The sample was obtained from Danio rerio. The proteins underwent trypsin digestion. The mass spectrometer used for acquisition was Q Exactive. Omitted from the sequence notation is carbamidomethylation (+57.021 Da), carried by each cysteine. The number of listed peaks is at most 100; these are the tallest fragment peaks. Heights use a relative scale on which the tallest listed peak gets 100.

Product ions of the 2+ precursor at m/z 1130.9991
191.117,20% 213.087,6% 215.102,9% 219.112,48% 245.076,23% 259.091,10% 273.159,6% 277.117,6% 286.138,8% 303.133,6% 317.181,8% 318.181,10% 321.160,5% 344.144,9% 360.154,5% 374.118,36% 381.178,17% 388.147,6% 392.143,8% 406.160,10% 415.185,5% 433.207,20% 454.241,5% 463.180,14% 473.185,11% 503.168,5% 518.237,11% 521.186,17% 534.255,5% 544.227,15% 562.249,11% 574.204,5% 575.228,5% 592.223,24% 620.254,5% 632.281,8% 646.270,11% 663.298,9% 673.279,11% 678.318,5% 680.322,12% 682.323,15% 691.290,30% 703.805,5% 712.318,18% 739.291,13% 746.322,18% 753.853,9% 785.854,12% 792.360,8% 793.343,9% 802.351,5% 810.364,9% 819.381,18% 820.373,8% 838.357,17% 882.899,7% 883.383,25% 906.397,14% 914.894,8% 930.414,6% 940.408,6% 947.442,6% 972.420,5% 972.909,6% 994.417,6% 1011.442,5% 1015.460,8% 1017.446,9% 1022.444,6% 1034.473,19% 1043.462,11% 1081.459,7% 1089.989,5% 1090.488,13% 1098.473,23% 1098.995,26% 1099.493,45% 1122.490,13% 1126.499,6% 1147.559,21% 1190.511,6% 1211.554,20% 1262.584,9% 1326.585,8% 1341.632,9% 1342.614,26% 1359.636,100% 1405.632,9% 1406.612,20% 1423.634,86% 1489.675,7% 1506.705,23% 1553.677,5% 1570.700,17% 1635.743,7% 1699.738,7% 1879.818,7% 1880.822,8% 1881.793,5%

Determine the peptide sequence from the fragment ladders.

The precursor sits at m/z 1130.9991 with charge 2+, so the neutral mass is 2259.984 Da.

The y series is read from the C-terminus and starts from water plus a proton (19.018):
y? 381.178: +362.160 = an open gap
y? 518.237: +137.059 = H
y? 632.281: +114.044 = N
y? 746.322: +114.041 = N
y? 883.383: +137.061 = H
y? 1011.442: +128.059 = Q
y? 1098.473: +87.031 = S
y? 1211.554: +113.081 = L/I
y? 1326.585: +115.031 = D
y? 1423.634: +97.049 = P
y? 1570.700: +147.066 = F
y? 1699.738: +129.038 = E
Final y -> MH+: 561.25 = an open gap

From the N-terminus, the b series, with one proton (1.007) as its origin:
b2 219.112: +218.105 = a gap, perhaps A + F
b3 318.181: +99.069 = V
b4 433.207: +115.026 = D
b5 562.249: +129.042 = E
b6 691.290: +129.041 = E
b7 838.357: +147.067 = F
b? 1880.822: +1042.465 = an open gap
From the final b ion to the full peptide (MH+, water subtracted): 362.16 = an open gap

Together the steps give [218.105]VDEEFPDLSQHNNH[362.160], with each open stretch written as its mass. L is written for L/I.

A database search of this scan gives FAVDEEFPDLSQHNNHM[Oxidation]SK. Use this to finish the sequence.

- FA: calculated 218.106, observed 218.105
- M[Oxidation]SK: calculated 362.162, observed 362.160
Calculated mass 2259.985 Da; observed 2259.984 Da.

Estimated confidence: 99%
Fragment ions: a2 = 191.117, internal PD = 213.087, internal VD = 215.102, b2 = 219.112, internal DE = 245.076, internal EE = 259.091, internal EF = 277.117, internal AVD = 286.138, y3-CH4SO = 317.181, b3 = 318.181, internal VDE = 344.144, internal FPD = 360.154, internal DEE = 374.118, y3 = 381.178, internal EEF-H2O = 388.147, internal EEF = 406.160, b4 = 433.207, y4-CH4SO = 454.241, internal VDEE = 473.185, y4 = 518.237, internal DEEF = 521.186, a5 = 534.255, b5 = 562.249, y5 = 632.281, a6 = 663.298, b6-H2O = 673.279, internal PDLSQH = 678.318, y12-CH4SO 2+ = 680.322, y6-CH4SO = 682.323, b6 = 691.290, y12-NH3 2+ = 703.805, y12 2+ = 712.318, y6 = 746.322, y13-CH4SO 2+ = 753.853, y13 2+ = 785.854, a7 = 810.364, y7-CH4SO = 819.381, b7 = 838.357, y15-CH4SO 2+ = 882.899, y7 = 883.383, y15 2+ = 914.894, y16-CH4SO 2+ = 940.408, y8-CH4SO = 947.442, y16 2+ = 972.420, y8-NH3 = 994.417, y8 = 1011.442, y9-CH4SO = 1034.473, y9 = 1098.473, prec-CH4SO 2+ = 1098.995, prec-CH4SO 2+ 13C = 1099.493, prec-NH3 2+ = 1122.490, y10-CH4SO = 1147.559, y10 = 1211.554, y11-CH4SO = 1262.584, y11 = 1326.585, y12-CH4SO = 1359.636, y12-H2O = 1405.632, y12-NH3 = 1406.612, y12 = 1423.634, y13-CH4SO = 1506.705, y13-NH3 = 1553.677, y13 = 1570.700, y14-CH4SO = 1635.743, y14 = 1699.738, y16-CH4SO = 1879.818, b16 = 1880.822